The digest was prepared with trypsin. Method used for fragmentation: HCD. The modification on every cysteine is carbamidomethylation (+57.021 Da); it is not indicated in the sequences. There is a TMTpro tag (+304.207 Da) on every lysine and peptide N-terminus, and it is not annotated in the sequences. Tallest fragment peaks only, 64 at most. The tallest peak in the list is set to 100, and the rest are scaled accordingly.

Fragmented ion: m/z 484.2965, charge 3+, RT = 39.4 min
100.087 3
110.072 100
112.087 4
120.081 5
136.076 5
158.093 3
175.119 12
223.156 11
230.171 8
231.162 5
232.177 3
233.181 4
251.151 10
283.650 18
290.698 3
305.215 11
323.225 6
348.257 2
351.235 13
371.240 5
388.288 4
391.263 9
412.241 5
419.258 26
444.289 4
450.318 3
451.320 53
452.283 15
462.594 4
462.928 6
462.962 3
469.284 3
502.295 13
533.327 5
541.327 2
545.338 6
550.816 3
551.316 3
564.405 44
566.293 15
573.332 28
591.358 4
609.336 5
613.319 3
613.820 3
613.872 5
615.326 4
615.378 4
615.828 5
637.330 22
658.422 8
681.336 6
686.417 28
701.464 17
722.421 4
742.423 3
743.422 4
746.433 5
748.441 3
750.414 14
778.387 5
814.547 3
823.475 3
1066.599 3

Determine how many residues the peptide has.
Residue count: 7.

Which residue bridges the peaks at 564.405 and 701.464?
The spacing comes out at 137.059. That corresponds to histidine (H), residue mass 137.059.

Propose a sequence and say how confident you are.
NM(ox)ALHLK
Chance of being right: 99%

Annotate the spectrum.
m/z 451.320: y1
m/z 564.405: y2
m/z 701.464: y3
m/z 351.235: y3 2+
m/z 814.547: y4
m/z 419.258: b1
m/z 566.293: b2
m/z 637.330: b3
m/z 750.414: b4
m/z 502.295: b2-CH4SO
m/z 573.332: b3-CH4SO
m/z 686.417: b4-CH4SO
m/z 823.475: b5-CH4SO
m/z 391.263: a1
m/z 609.336: a3
m/z 722.421: a4
m/z 462.962: prec-CH4SO 3+
m/z 223.156: internal LH-CO
m/z 251.151: internal LH
m/z 110.072: H immonium
m/z 305.215: intact tag

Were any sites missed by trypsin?
No, none.